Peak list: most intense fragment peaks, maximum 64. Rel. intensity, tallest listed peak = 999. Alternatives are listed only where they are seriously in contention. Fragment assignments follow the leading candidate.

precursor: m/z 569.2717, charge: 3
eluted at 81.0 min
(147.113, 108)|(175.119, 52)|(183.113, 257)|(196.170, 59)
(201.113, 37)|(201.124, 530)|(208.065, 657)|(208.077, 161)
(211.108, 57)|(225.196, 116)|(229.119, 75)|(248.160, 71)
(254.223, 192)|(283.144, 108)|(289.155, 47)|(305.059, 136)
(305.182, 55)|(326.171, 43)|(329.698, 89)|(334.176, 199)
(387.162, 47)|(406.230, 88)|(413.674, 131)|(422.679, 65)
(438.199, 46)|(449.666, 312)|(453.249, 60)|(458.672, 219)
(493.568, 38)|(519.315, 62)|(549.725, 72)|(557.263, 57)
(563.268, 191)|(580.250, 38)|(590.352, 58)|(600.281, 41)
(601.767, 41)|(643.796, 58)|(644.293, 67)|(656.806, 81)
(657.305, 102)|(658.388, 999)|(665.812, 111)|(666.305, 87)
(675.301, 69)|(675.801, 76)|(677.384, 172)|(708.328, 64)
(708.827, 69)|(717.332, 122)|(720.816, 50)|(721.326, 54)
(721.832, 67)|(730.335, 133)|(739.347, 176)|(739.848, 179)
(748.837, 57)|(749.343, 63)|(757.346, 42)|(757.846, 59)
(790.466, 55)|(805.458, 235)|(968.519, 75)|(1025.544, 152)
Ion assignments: y1 (147.113); y2 (248.160); y3 (305.182); y4 (406.230); y5 (519.315); y6 (590.352); y7 (677.384); y8 (790.466); y13++ (665.812); y14++ (739.347); b2 (229.119); y13-H2O++ (656.806); y13-NH3++ (657.305); y14-H2O++ (730.335); b2-H2O (211.108); b6-NH3 (675.301); a2 (201.124); precursor-H2O+++ (563.268); internal-VFS (334.176); y14++ M+1 (739.848)
Likeliest peptide: EVFSTQADLSAITGTK, carrying a calcium ion in place of two protons (+37.947 Da) at an undetermined site [highly likely]

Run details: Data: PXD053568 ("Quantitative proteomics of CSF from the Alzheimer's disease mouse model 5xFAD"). The specimen is from Mus musculus. The sample: material: cerebrospinal fluid. Digestion of the proteins employed trypsin. Acquisition: HCD on Q Exactive HF.